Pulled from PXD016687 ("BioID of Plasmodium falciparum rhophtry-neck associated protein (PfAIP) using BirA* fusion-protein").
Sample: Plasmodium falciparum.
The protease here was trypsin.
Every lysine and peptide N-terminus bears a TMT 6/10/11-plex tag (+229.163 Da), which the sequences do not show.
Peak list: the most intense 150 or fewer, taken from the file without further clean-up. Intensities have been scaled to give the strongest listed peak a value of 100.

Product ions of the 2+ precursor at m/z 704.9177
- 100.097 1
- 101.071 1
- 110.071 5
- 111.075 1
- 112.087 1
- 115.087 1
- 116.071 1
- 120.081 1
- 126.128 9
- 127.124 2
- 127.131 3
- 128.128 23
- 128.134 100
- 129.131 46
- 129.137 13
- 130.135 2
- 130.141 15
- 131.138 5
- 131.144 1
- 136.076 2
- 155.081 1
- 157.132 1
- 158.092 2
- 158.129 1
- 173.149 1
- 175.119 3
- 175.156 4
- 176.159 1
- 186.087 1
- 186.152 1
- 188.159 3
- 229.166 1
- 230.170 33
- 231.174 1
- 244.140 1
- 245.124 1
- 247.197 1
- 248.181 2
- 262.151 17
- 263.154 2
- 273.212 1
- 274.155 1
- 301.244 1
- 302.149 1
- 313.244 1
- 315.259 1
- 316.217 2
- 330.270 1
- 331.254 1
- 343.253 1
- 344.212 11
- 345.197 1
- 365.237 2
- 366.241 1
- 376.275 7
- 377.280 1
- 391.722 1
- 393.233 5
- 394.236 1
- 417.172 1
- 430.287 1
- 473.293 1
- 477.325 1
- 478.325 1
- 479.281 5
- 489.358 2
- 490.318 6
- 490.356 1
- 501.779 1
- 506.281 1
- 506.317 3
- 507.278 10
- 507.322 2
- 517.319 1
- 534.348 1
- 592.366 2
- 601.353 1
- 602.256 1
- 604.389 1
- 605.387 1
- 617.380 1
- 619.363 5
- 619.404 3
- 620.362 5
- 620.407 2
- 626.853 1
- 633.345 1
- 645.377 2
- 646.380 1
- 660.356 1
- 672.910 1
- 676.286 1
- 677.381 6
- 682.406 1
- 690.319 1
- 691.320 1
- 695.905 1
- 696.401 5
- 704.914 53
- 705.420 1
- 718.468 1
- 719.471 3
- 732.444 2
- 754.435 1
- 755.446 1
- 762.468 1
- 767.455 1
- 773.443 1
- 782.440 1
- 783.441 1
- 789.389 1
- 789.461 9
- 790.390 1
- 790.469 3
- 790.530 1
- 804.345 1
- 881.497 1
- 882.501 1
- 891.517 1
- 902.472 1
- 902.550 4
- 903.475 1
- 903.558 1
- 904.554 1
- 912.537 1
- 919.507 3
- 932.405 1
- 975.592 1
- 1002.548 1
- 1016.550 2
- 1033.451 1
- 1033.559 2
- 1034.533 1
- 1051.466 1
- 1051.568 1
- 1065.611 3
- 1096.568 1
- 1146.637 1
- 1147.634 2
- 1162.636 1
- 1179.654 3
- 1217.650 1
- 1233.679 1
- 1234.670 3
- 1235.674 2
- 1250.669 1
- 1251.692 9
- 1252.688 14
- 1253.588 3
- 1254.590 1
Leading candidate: NYLGIENK (confidence 99%)
Modified residues: only the fixed ones; Formula: C58[13C]8H107N13[15N]2O18; Calculated mass: 1407.8128 Da; Share of listed intensity explained: 72%; Cleavages seen: 7 of 7; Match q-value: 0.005; Species: Plasmodium falciparum; Observed mass: 1407.821 Da; Cleavage: one end was not made by the enzyme; Order not shown by the fragments: none
Annotated peaks: 128.134 [reporter], 704.914 [parent++], 129.131 [reporter], 230.170 [cleaved tag], 128.128 [reporter], 130.141 [reporter], 129.137 [reporter], 344.212 [b1], 507.278 [b2], 126.128 [reporter], 789.461 [y5], 376.275 [y1], 677.381 [b4], 490.318 [y2], 620.362 [b3], 131.138 [reporter], 696.401 [parent-NH3++], 619.363 [y3], 479.281 [a2], 902.550 [y6], 919.507 [b6], 127.131 [reporter], 1065.611 [y7], 790.469 [y5 isotope], 127.124 [reporter], 316.217 [a1], 136.076 [Y immonium], 732.444 [y4], 592.366 [a3], 130.135 [reporter], 1033.559 [b7], 695.905 [parent-H2O++], 231.174 [cleaved tag isotope], 473.293 [y2-NH3], 903.558 [y6 isotope], 377.280 [y1 isotope], 705.420 [parent++ isotope], 660.356 [b4-NH3], 131.144 [reporter], 902.472 [b6-NH3], 773.443 [b5-NH3], 891.517 [a6], 601.353 [y3-H2O]